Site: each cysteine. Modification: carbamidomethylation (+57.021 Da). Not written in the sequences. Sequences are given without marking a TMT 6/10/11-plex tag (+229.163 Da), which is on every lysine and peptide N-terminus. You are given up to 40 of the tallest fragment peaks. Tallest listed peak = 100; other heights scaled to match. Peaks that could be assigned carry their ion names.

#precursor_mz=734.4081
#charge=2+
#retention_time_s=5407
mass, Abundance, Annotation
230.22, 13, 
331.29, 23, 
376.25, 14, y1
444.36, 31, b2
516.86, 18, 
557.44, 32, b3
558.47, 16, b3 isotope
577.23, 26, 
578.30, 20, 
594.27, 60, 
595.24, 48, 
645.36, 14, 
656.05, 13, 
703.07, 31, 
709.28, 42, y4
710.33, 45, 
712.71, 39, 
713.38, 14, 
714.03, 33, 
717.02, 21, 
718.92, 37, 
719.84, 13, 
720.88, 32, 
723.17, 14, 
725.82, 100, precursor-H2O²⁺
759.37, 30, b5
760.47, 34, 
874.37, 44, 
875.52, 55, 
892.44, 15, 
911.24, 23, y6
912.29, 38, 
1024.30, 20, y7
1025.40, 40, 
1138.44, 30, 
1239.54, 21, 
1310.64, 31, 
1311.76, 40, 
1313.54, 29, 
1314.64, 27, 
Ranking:
1. VDLSDFEGK (prob. 98%)
Modified residues: only the fixed ones; Molecular formula: C60[13C]8H108N12[15N]2O21; Monoisotopic mass: 1466.8023 Da; Precursor mass error: -0.4 ppm; Explained intensity: 25%; Bonds covered: 4 of 8; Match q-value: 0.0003; Order not fixed by the main ion series: V1-D2, S4-D5, F6-G8

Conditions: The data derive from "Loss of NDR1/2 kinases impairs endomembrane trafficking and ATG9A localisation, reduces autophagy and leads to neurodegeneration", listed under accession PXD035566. The sample was sourced from Mus musculus. The sample: strain: C57BL/6J background; material: hippocampus; time: postnatal day 20; extract: total proteome (phospho-enrichment flow-through), high-pH reversed-phase fraction; tmt mix: 5 control and 5 Ndr1/2 double knockout hippocampi; fraction: high-pH fraction 4. Proteolytic enzyme: trypsin. Instrument: Orbitrap Eclipse (fragmentation by CID). Fragment tolerance: 0.5 m/z.